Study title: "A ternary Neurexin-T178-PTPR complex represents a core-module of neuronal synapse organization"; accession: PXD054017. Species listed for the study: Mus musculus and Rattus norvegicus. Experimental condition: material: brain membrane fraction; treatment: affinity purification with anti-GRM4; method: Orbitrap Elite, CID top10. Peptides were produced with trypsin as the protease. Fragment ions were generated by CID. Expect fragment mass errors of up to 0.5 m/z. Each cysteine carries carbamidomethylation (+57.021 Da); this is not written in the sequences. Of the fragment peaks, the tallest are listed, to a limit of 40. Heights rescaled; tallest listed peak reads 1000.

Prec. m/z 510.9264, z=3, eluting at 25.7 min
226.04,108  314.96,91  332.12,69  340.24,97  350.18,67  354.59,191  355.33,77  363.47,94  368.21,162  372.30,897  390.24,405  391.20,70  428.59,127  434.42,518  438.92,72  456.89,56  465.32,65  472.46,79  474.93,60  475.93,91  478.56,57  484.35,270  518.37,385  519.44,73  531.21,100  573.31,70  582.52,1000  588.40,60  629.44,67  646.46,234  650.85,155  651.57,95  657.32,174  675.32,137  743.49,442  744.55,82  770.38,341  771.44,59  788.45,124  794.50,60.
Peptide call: (fo)-TTHYGSLPQKSQR [45%] / T(fo)THYGSLPQKSQR [20%] / TT(fo)HYGSLPQKSQR [20%]
The peaks do not settle the modification site.
Source protein: Myelin basic protein (Mbp, P02688); Organism: Rattus norvegicus; Measured neutral mass: 1529.757 Da
Peak labels for the leading candidate:
- 390.24: y3 +SQR
- 518.37: y4 +K
- 646.46: y5 +Q
- 743.49: y6 +P
- 372.30: y6 2+
- 472.46: y8 2+ +SL
- 582.52: y10 2+ +YG
- 650.85: y11 2+ +H
- 368.21: b3 +(fo)-TTH
- 531.21: b4 +Y
- 588.40: b5 +G
- 675.32: b6 +S
- 788.45: b7 +L
- 629.44: y5-NH3
- 363.47: y6-H2O 2+
- 350.18: b3-H2O
- 657.32: b6-H2O
- 770.38: b7-H2O
- 340.24: a3
- 434.42: y11 3+ or b8-H2O 2+
- 391.20: y3 M+1
- 519.44: y4 M+1
- 744.55: y6 M+1
- 771.44: b7-H2O M+1